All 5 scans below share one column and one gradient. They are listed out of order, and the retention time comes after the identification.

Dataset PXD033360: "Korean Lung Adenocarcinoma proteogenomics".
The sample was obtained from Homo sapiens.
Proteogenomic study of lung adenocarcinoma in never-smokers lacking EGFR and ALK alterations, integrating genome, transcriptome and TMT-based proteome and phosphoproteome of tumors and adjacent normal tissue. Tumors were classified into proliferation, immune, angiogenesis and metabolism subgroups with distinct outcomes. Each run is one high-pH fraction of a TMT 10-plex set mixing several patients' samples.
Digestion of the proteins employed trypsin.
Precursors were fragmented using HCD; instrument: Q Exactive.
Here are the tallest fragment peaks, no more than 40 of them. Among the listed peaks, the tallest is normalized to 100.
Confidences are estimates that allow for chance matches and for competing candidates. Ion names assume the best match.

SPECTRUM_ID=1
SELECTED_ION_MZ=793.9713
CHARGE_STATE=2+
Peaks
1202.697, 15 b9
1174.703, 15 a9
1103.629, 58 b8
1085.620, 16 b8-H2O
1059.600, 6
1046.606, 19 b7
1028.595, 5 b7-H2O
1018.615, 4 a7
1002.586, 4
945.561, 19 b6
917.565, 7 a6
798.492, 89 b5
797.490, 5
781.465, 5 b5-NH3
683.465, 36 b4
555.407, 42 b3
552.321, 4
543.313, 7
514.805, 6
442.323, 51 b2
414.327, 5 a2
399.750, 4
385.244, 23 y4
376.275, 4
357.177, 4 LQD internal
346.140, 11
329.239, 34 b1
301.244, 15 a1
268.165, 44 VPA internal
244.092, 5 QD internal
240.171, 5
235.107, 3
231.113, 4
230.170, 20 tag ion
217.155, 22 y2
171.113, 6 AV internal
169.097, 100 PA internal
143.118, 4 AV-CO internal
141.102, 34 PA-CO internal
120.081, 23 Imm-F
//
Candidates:
  (tmt)-VILQDFTGVPAVV	high, 99%
Retention time: 180.4 min

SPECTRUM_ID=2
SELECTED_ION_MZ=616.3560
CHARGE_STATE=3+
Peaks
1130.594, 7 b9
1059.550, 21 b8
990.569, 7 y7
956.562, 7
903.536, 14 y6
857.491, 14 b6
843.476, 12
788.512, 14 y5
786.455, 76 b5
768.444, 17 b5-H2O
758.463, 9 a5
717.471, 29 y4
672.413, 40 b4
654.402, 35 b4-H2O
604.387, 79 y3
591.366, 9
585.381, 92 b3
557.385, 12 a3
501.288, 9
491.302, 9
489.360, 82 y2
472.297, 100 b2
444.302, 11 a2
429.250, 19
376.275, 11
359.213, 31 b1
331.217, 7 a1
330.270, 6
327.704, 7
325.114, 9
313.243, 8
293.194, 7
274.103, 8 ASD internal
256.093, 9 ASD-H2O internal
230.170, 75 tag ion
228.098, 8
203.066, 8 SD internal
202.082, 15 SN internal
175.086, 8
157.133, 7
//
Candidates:
  (tmt)-ELISNASDALDK(tmt)I	high, 99%
Retention time: 163.0 min

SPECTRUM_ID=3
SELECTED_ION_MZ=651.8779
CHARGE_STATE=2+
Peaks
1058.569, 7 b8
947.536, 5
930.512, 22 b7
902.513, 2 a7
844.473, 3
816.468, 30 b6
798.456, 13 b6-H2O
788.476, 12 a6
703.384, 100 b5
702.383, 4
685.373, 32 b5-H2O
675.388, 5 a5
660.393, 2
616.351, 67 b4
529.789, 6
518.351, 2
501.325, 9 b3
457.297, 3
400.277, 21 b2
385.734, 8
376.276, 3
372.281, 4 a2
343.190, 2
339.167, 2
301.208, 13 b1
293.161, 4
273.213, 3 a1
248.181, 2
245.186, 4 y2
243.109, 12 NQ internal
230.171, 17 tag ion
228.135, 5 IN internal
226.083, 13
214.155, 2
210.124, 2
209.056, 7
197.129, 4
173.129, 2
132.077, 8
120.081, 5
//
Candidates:
  (tmt)-AVTDSINQLI	high, 99%
Retention time: 170.3 min

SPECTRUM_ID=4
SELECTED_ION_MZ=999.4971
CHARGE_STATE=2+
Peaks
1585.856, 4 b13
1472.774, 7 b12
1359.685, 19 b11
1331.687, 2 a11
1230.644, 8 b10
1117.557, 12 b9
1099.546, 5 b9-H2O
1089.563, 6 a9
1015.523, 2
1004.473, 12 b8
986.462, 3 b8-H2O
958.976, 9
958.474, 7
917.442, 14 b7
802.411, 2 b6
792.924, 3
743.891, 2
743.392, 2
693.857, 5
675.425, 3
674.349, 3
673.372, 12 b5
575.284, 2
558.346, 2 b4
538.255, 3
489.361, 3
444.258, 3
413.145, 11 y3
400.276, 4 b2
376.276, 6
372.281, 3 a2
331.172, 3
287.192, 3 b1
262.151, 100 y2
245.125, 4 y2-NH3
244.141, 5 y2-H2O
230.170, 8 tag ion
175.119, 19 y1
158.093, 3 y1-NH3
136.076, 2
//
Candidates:
  (tmt)-GLGTDEDSLIEIIC(triox)SR	fairly high, 90%
Retention time: 172.8 min

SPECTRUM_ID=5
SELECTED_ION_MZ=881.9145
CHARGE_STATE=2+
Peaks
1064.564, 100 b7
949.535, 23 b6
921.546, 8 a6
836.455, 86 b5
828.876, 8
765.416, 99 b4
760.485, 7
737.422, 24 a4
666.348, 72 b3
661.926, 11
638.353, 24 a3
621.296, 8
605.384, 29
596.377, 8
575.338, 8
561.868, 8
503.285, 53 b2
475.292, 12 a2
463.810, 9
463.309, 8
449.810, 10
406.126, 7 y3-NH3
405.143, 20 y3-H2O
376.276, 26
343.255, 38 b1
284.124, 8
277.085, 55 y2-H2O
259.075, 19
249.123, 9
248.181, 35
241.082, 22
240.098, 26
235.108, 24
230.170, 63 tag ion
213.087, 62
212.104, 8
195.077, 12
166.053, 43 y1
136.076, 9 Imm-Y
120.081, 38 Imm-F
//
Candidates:
  (tmt)-LC(cam)YVALDFEQEM(ox)	high, 99%
Retention time: 175.7 min